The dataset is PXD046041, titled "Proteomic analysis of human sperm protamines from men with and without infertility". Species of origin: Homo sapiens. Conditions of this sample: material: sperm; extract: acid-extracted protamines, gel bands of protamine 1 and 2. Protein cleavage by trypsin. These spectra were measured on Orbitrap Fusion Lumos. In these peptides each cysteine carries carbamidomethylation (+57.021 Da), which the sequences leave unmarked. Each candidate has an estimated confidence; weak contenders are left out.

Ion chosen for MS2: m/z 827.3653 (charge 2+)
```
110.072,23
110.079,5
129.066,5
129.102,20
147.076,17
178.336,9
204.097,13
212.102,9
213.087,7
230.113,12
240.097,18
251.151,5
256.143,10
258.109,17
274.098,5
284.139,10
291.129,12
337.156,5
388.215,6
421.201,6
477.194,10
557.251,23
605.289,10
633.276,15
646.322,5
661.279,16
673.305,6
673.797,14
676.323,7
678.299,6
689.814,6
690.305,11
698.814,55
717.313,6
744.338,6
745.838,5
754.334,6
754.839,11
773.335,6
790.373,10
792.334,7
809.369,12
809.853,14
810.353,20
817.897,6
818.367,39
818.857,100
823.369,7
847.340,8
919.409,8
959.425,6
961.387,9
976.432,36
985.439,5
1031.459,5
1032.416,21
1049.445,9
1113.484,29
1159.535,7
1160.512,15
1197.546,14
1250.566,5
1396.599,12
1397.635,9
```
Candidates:
- QEPWHGENAKGESGQ, 99%
Elemental formula: C69H100N22O26
Precursor error: -1.1 ppm
Matched intensity: 74%
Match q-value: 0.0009
Protein match: Semenogelin-1 (SEMG1, P04279)
Neutral mass: 1652.716 Da
Cleavage: one end was not made by the enzyme
Residues the ladder does not order: Q1-E2, P3-W4, G11-E12
Peak annotations: y1 147.08 | y2 204.10 | y3 291.13 | y5 477.19 | y6 605.29 | y7 676.32 | y8 790.37 | y9 919.41 | y10 976.43 | y11 1113.48 | y11 2+ 557.25 | y13 2+ 698.81 | b2 258.11 | b5 678.30 | b9 1049.45 | b14 2+ 754.33 | y1-H2O 129.07 | y3-NH3 274.10 | y8-NH3 773.34 | y13-H2O 2+ 689.81 | y13-NH3 2+ 690.31 | b2-H2O 240.10 | b3-H2O 337.16 | b5-NH3 661.28 | b6-H2O 717.31 | b7-NH3 847.34 | b8-NH3 961.39 | b9-NH3 1032.42 | b10-H2O 1159.54 | b10-NH3 1160.51 | b12-H2O 2+ 673.31 | b12-NH3 2+ 673.80 | a2 230.11 | precursor-H2O 2+ 818.37 | precursor-NH3 2+ 818.86 | internal PW-CO 256.14 | internal PW 284.14 | internal PWH 421.20 | imm H 110.07